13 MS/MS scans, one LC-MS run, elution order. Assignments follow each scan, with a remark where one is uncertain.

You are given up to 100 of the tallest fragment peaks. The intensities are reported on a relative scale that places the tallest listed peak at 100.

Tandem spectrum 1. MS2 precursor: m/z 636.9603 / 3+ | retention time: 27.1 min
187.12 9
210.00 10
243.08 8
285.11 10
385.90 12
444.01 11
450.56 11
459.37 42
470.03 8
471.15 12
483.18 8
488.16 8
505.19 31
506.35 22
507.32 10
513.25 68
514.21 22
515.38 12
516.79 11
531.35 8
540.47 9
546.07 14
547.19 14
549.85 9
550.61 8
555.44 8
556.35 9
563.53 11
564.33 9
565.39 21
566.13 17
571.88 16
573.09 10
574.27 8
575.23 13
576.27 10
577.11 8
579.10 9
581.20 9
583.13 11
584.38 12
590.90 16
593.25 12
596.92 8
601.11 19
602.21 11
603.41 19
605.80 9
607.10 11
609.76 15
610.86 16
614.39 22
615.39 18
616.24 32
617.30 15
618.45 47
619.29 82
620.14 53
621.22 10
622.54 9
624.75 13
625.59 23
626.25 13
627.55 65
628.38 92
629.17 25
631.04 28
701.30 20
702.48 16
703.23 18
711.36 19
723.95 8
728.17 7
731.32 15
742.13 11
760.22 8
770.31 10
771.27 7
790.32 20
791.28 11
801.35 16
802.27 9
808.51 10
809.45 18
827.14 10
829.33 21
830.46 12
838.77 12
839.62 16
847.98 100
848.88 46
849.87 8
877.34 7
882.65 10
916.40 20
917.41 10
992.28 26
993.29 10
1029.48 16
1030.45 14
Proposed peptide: TLDSAHHDDFHQPNFK
Est. probability: 99%
Cleavages seen: 8 of 15
Labelled peaks: 847.98 (y14++), 459.37 (y7++), 616.24 (y5-NH3+), 505.19 (y4+), 992.28 (b9+), 790.32 (y13++), 711.36 (y11++), 617.30 (y5-NH3+ isotope), 516.79 (y8++), 770.31 (y6+), 808.51 (b14++), 993.29 (b9+ isotope), 187.12 (a2+), 470.03 (b5-H2O+), 877.34 (b8+)

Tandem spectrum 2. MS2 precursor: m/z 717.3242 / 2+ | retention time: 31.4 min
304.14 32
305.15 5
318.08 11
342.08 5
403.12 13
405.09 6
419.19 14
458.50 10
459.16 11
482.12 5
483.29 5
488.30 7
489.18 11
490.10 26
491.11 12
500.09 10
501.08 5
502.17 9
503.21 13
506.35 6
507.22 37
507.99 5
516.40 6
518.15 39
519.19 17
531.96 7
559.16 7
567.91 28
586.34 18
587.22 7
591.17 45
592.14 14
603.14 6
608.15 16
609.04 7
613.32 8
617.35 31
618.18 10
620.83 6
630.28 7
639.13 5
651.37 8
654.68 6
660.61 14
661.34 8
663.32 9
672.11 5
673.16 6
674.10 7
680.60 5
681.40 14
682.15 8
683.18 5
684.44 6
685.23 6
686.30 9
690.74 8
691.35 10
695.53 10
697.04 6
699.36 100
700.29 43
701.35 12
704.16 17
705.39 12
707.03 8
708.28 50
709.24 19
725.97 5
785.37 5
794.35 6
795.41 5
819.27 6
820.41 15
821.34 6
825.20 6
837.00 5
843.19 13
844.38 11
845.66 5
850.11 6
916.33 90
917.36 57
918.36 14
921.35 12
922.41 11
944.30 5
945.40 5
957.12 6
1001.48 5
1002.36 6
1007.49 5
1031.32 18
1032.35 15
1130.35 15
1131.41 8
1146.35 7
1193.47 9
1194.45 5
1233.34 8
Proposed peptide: LSSDDPDLTADER
Est. probability: 99%
Cleavages seen: 10 of 12
Labelled peaks: 916.33 (y8+), 917.36 (y8+ isotope), 708.28 (precursor-H2O++), 591.17 (y5+), 518.15 (b5+), 507.22 (y9-H2O++), 304.14 (y2+), 617.35 (y11++), 490.10 (y4+), 1031.32 (y9+), 519.19 (b5+ isotope), 704.16 (y6+), 1130.35 (b11+), 1032.35 (y9+ isotope), 419.19 (y3+), 592.14 (y5+ isotope), 843.19 (b8+), 403.12 (b4+), 500.09 (b5-H2O+), 1131.41 (b11+ isotope), 1233.34 (y11+), 1146.35 (y10+), 819.27 (y7+), 825.20 (b8-H2O+), 944.30 (b9+)

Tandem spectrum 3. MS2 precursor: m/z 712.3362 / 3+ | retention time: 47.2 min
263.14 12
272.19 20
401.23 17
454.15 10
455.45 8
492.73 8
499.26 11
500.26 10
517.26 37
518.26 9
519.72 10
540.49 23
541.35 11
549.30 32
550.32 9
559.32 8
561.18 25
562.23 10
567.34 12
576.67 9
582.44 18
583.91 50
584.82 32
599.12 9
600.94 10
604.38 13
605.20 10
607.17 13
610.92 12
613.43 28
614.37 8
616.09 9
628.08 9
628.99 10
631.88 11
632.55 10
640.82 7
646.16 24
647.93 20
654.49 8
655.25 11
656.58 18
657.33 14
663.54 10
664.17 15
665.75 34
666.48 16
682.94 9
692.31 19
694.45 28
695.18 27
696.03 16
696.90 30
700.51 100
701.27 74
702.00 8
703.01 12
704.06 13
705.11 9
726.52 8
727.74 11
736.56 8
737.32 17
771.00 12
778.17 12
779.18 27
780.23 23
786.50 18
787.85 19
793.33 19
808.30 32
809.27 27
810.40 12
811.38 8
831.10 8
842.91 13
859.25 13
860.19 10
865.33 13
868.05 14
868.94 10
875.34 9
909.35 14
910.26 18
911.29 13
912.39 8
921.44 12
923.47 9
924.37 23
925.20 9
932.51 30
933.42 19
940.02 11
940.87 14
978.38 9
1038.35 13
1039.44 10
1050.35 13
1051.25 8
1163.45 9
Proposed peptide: HTPGTFTNQLQTTFC(cam)EPR
Est. probability: 99%
Cleavages seen: 6 of 17
Labelled peaks: 549.30 (b10++), 932.51 (b16++), 613.43 (b11++), 561.18 (y4+), 272.19 (y2+), 787.85 (b14++), 910.26 (y7+), 401.23 (y3+), 868.05 (b15++), 1038.35 (y8+), 911.29 (y7+ isotope), 1039.44 (y8+ isotope), 562.23 (y4+ isotope), 492.73 (b9++)

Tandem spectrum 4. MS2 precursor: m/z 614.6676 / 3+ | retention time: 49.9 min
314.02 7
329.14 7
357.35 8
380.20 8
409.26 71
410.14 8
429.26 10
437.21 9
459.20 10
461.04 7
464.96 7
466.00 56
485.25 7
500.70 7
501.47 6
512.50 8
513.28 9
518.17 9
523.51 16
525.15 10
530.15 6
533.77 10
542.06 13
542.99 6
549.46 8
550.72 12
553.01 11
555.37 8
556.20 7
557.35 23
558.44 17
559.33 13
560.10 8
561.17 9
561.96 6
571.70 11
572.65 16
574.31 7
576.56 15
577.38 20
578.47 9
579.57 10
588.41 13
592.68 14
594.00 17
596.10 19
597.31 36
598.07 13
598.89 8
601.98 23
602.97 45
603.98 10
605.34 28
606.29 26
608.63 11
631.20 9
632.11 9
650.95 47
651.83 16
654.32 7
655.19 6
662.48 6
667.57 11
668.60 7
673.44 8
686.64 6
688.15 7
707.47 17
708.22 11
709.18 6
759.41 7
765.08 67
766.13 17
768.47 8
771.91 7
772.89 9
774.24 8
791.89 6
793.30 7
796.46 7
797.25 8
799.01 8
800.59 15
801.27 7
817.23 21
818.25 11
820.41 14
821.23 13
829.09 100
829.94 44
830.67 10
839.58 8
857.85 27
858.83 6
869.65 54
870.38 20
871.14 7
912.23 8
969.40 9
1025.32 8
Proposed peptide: NAQDIALADLPPTHPIR
Est. probability: 90%
Cleavages seen: 7 of 16
Labelled peaks: 829.09 (y15++), 409.26 (y7++), 765.08 (y14++), 466.00 (y8++), 650.95 (y12++), 605.34 (y5-H2O+), 707.47 (y13++), 523.51 (y9++), 429.26 (b4+), 513.28 (b10++), 314.02 (b3+)

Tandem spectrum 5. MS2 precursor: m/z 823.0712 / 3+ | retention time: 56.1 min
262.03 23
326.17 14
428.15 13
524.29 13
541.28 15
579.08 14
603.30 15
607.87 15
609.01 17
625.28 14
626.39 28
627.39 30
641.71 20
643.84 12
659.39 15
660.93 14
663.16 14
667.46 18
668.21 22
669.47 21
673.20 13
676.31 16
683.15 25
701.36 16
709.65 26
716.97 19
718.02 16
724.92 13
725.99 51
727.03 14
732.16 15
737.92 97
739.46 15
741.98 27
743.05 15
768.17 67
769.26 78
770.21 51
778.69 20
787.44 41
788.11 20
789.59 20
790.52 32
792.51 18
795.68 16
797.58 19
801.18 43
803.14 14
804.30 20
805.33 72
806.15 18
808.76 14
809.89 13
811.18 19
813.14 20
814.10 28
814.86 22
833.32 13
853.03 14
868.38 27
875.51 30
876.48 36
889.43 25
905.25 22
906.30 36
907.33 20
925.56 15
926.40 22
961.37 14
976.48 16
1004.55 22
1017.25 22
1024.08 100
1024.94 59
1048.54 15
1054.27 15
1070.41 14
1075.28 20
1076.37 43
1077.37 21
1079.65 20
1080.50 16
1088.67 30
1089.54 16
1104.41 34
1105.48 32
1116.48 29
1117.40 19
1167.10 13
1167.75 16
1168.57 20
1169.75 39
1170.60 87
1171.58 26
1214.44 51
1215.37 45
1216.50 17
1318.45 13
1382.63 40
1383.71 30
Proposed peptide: KYEPTIGVEVHPLDFYTNC(cam)GK
Est. probability: 99%
Cleavages seen: 10 of 20
Labelled peaks: 1024.08 (y18++), 1214.44 (y10+), 725.99 (y12++), 1215.37 (y10+ isotope), 790.52 (y13++), 1088.67 (y19++), 627.39 (b11++), 1116.48 (b10+), 868.38 (y15++), 889.43 (y7+), 1004.55 (y8+), 676.31 (y11++ or b12++), 607.87 (y10++), 579.08 (y5+)

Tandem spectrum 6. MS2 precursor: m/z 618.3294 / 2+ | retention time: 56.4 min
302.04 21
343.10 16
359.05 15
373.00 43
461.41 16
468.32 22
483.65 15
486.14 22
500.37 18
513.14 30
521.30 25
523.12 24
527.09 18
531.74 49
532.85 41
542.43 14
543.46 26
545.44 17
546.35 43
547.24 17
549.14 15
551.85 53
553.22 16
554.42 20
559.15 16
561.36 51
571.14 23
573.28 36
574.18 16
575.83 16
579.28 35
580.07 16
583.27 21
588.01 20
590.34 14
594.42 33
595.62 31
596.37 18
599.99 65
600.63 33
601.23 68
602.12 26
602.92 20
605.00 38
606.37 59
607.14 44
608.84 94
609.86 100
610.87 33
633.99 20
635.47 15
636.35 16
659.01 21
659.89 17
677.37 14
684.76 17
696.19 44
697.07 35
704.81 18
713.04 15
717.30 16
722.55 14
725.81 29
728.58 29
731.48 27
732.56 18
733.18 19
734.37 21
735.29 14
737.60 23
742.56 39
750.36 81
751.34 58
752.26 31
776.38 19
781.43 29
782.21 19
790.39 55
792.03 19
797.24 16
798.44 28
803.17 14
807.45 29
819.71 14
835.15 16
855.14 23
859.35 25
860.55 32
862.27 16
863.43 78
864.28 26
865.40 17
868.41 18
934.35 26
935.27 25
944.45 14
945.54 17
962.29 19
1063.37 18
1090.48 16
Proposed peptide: TAEAIDEFLVK
Est. probability: 75%
Could also be: none of these - 25%
Labelled peaks: 750.36 (y6+), 863.43 (y7+), 601.23 (b6+), 373.00 (b4+), 934.35 (y8+), 602.12 (b6+ isotope), 864.28 (y7+ isotope), 859.35 (b8-H2O+), 486.14 (b5+), 583.27 (b6-H2O+), 302.04 (b3+), 1063.37 (y9+), 635.47 (y5+), 359.05 (y3+)

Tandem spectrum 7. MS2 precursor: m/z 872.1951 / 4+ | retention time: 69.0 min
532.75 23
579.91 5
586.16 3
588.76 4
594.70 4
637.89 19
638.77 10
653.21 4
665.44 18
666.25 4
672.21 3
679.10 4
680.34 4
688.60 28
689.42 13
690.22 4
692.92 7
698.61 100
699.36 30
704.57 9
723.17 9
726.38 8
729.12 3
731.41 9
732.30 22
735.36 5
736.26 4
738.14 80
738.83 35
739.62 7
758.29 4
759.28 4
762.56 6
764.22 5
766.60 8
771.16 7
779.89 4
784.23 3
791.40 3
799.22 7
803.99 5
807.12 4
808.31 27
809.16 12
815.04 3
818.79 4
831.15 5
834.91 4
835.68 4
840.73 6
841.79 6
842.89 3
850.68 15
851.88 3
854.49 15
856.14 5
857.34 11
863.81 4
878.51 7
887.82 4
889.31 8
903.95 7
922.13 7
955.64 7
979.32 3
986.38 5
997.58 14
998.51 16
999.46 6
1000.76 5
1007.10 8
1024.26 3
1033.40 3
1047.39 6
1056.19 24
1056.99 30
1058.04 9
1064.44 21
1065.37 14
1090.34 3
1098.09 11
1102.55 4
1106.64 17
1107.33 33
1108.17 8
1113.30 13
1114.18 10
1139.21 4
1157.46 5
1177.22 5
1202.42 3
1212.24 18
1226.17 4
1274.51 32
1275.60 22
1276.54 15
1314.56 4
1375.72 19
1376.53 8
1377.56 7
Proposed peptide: RQPEGPKPGFMVDGATIETVTPIPYDVTNDLK
Est. probability: 99%
Cleavages seen: 4 of 31
Labelled peaks: 738.14 (b21+++ or y13++), 1274.51 (y11+), 688.60 (y12++), 808.31 (b23+++), 1056.19 (b20++), 532.75 (y9++), 1275.60 (y11+ isotope), 1064.44 (y9+), 1375.72 (y12+), 637.89 (y11++ or b18+++), 665.44 (b6+), 1106.64 (b21++), 997.58 (b19-H2O++), 1065.37 (y9+ isotope), 704.57 (b20+++), 1376.53 (y12+ isotope), 666.25 (b6+ isotope)

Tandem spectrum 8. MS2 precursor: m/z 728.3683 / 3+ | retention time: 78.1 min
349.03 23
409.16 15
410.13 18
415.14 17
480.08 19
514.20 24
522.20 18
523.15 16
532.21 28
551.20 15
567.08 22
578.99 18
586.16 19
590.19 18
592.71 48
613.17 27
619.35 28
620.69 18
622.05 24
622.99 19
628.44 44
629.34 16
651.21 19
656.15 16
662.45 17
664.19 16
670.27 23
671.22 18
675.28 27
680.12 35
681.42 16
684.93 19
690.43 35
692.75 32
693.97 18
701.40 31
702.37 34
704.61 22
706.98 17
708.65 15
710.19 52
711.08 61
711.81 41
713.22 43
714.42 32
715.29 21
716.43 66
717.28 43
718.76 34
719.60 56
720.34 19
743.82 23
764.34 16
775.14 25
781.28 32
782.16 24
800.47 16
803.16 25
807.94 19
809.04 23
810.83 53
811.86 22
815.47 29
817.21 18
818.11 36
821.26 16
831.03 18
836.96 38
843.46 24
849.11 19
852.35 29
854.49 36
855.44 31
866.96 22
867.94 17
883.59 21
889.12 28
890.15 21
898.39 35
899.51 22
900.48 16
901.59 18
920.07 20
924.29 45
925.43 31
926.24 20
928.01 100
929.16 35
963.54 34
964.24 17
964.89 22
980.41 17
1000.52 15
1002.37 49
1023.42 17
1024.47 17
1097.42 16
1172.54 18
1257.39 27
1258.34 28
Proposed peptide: GTVAFSAGLHGWAFTLSDFAK
Est. probability: 95%
Cleavages seen: 12 of 20
Labelled peaks: 928.01 (y17++), 810.83 (y15++), 592.71 (b12++), 628.44 (b13++), 854.49 (y16++), 680.12 (y6+), 690.43 (y12++), 963.54 (y18++), 781.28 (y7+), 852.35 (b17++), 775.14 (y14++), 809.04 (b16++), 567.08 (y5+), 480.08 (y4+)

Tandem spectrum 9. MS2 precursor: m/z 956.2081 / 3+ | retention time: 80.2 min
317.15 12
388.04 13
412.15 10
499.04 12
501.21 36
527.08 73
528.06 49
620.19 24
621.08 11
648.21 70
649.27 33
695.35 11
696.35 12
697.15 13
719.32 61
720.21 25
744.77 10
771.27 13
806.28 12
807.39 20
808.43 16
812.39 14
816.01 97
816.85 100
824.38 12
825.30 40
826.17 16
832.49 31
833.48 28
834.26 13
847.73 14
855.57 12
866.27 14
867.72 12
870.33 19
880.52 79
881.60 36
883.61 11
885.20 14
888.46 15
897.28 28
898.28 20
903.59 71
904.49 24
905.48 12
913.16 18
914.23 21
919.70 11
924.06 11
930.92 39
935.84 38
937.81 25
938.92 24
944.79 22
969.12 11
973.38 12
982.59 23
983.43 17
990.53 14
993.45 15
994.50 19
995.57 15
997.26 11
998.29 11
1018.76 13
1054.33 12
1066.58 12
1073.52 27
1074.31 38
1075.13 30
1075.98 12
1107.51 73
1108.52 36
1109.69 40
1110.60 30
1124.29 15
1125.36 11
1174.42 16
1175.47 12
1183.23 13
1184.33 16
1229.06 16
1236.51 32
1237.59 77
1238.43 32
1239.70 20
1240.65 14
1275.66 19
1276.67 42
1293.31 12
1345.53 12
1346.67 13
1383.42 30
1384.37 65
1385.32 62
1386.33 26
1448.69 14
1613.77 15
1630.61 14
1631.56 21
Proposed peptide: GLIKPGESVLIEPTSGNTGIALAFIAAAR
Est. probability: 99%
Cleavages seen: 16 of 28
Labelled peaks: 816.01 (y17++), 880.52 (y18++), 1107.51 (b11+), 903.59 (y9+), 648.21 (y6+), 719.32 (y7+), 1074.31 (b22++), 501.21 (y5+), 1108.52 (b11+ isotope), 649.27 (y6+ isotope), 1236.51 (b12+), 832.49 (y8+), 897.28 (b18++), 1073.52 (y11+), 720.21 (y7+ isotope), 904.49 (y9+ isotope), 982.59 (b20++), 1275.66 (b26++), 994.50 (b10+), 1174.42 (y12+ or b24-H2O++), 995.57 (b10+ isotope), 993.45 (y20++), 1630.61 (y17+), 388.04 (y4+), 1346.67 (b28++), 1345.53 (y14+), 317.15 (y3+), 695.35 (b7+), 412.15 (b4+)

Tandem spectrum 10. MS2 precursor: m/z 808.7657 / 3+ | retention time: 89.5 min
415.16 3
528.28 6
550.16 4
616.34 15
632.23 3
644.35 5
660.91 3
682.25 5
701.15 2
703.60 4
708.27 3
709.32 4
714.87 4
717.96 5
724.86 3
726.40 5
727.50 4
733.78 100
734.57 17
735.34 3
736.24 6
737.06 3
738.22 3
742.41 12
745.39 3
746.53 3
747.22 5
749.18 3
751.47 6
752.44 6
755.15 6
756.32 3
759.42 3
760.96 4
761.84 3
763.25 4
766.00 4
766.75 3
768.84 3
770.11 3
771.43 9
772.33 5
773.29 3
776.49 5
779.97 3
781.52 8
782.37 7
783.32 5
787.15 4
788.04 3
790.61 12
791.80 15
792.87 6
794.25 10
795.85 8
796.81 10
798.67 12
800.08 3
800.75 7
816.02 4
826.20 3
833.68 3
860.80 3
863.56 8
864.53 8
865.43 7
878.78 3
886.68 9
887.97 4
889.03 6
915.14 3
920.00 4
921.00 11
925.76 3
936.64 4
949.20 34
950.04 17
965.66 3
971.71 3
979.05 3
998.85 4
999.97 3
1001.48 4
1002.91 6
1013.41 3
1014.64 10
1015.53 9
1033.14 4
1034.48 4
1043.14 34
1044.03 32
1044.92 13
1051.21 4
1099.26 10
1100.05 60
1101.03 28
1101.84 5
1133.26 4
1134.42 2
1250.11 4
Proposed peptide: ILLGMGNPLLDISAHVDEEFLK
Est. probability: 70%
Could also be: none of these - 30%
Labelled peaks: 733.78 (y20+++), 1100.05 (y20++), 949.20 (y17++), 1043.14 (y19++), 1014.64 (y18++), 771.43 (y21+++), 863.56 (y15++), 528.28 (b5+)

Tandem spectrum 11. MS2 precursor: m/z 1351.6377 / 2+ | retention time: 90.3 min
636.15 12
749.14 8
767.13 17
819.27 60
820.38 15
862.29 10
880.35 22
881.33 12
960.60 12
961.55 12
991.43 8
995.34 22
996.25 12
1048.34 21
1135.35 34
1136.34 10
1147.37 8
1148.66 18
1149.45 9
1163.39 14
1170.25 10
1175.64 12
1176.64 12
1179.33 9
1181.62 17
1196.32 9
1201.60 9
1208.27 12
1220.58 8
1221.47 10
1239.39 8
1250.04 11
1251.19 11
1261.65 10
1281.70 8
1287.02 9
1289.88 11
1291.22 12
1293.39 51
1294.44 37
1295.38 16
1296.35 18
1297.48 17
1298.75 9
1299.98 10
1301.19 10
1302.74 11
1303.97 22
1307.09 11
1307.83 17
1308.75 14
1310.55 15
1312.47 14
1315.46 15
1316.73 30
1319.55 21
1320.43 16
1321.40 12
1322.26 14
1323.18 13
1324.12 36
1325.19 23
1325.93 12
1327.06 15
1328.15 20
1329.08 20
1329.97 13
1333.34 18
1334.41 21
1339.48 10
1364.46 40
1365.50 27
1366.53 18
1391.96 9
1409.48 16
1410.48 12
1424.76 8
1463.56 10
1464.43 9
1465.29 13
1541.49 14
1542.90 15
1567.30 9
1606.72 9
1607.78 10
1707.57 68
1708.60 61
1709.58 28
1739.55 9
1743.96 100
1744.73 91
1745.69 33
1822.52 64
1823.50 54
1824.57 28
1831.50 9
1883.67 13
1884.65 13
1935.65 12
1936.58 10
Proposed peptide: EFVDYLIDPFVAGTSGGDPESLSMR
Est. probability: 90%
Cleavages seen: 11 of 24
Labelled peaks: 1707.57 (y17+), 1822.52 (y18+), 1708.60 (y17+ isotope), 819.27 (y7+), 1823.50 (y18+ isotope), 1293.39 (y13+), 1364.46 (y14+), 1294.44 (y13+ isotope), 1135.35 (y11+), 1365.50 (y14+ isotope), 995.34 (b8+), 880.35 (b7+), 1048.34 (y10+), 767.13 (b6+), 1409.48 (b12+), 1310.55 (a11+), 820.38 (y7+ isotope), 1884.65 (b18+ isotope), 1883.67 (b18+), 636.15 (b5-H2O+), 996.25 (b8+ isotope), 881.33 (b7+ isotope), 1935.65 (y19+), 1410.48 (b12+ isotope), 1221.47 (b10-H2O+), 1136.34 (y11+ isotope), 862.29 (b7-H2O+), 1463.56 (y15+), 1936.58 (y19+ isotope), 1287.02 (y24++), 1464.43 (y15+ isotope), 991.43 (y9+), 1239.39 (b10+), 749.14 (b6-H2O+)

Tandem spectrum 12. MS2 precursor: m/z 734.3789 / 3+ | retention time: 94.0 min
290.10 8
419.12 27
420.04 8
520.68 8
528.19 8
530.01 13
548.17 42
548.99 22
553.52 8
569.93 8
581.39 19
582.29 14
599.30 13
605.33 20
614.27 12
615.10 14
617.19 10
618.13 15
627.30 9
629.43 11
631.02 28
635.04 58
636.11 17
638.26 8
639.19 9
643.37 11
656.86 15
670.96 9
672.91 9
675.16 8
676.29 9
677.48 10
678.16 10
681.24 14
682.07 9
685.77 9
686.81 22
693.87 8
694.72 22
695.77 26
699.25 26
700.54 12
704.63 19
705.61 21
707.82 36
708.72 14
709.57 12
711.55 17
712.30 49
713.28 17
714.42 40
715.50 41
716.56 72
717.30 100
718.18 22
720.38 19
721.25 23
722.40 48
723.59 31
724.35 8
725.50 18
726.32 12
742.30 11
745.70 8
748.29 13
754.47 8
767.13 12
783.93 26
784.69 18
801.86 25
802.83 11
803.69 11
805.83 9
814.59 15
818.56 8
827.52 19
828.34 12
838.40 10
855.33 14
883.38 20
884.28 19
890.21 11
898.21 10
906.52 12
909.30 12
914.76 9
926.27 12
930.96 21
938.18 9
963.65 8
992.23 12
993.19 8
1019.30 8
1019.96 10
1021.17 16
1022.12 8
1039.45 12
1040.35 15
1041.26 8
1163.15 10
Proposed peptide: ELQDIITILGLDELSEEDR
Est. probability: 99%
Cleavages seen: 12 of 18
Labelled peaks: 635.04 (y5+), 712.30 (b6+), 548.17 (y4+), 419.12 (y3+), 783.93 (b14++), 801.86 (y14++), 694.72 (y12++), 605.33 (b11++), 827.52 (b15++), 636.11 (y5+ isotope), 713.28 (b6+ isotope), 748.29 (y6+), 599.30 (b5+), 1039.45 (b9+), 992.23 (y8+), 638.26 (y11++), 993.19 (y8+ isotope), 290.10 (y2+), 420.04 (y3+ isotope), 520.68 (b9++), 553.52 (y9++), 818.56 (b15-H2O++)

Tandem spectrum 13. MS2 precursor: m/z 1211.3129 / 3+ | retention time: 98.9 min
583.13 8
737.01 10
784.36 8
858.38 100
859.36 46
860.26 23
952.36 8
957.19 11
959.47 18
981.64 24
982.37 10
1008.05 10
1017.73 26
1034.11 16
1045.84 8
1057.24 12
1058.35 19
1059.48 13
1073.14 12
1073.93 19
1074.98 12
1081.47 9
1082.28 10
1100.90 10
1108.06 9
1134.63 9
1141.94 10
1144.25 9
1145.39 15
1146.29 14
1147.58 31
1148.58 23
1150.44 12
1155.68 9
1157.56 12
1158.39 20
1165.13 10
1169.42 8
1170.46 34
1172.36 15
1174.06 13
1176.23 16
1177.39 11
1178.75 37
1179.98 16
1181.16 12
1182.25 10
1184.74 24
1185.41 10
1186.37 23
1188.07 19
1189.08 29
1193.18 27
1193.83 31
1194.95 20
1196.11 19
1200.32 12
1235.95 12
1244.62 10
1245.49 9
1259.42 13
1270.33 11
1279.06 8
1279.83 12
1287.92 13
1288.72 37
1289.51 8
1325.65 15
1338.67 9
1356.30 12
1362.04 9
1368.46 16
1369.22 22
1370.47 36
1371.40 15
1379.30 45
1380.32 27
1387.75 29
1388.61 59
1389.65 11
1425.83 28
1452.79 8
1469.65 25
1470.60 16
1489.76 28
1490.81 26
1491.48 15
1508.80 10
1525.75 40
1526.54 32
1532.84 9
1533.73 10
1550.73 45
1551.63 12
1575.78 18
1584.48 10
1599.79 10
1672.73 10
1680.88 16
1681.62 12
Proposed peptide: GLIEAVAENC(cam)PLAFIHIISNPLNSTVPIAAEVMK
Est. probability: 90%
Cleavages seen: 9 of 33
Labelled peaks: 858.38 (y8+), 859.36 (y8+ isotope), 1525.75 (y28++), 1147.58 (y21++), 1387.75 (b26++), 1489.76 (y27++), 1017.73 (y19++), 1469.65 (y14+), 981.64 (b18++), 1368.46 (y25++), 1470.60 (y14+ isotope), 1287.92 (b24++), 1082.28 (b20++), 1338.67 (b13+), 1452.79 (y14-NH3+)

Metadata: The protease used was trypsin. For these spectra the fragmentation method was CID. MS2 resolution: low (0.5 m/z tolerance).